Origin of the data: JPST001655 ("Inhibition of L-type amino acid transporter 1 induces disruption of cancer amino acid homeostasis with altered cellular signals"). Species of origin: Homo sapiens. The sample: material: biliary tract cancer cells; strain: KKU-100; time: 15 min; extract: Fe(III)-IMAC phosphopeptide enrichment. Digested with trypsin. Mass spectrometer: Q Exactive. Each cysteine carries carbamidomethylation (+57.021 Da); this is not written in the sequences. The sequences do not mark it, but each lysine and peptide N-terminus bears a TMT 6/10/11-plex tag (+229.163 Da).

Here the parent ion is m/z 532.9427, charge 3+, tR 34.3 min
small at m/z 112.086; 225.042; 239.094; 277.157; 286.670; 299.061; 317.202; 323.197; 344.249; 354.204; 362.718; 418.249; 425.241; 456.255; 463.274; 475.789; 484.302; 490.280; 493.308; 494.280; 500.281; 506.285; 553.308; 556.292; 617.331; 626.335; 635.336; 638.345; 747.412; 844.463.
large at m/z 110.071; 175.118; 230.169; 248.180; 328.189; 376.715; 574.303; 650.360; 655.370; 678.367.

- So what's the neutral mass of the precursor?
  1595.806 Da, i.e. (m/z − 1.00728) × 3.

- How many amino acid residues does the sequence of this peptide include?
  Residues: 12.

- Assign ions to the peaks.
  175.118 (y1); 456.255 (y4); 553.308 (y5); 277.157 (y5 2+); 650.360 (y6); 747.412 (y7); 844.463 (y8); 286.670 (b3 2+); 655.370 (b4-H3PO4); 328.189 (b4-H3PO4 2+); 376.715 (b5-H3PO4 2+); 425.241 (b6-H3PO4 2+); 500.281 (precursor-H3PO4 3+); 112.086 (R-NH3 immonium); 230.169 (cleaved tag)

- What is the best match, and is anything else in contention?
  REGT[Phospho]PPPPPPSR
Probability correct: 99%

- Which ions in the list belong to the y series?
  y1, y4, y5, y6, y7 and y8.

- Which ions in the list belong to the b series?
  b3.

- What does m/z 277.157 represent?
  It is y5 2+ at m/z 277.157: the last 5 residues (PPPSR), charge 2+.

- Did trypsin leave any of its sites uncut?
  Missed cleavage count: 1; located after R1.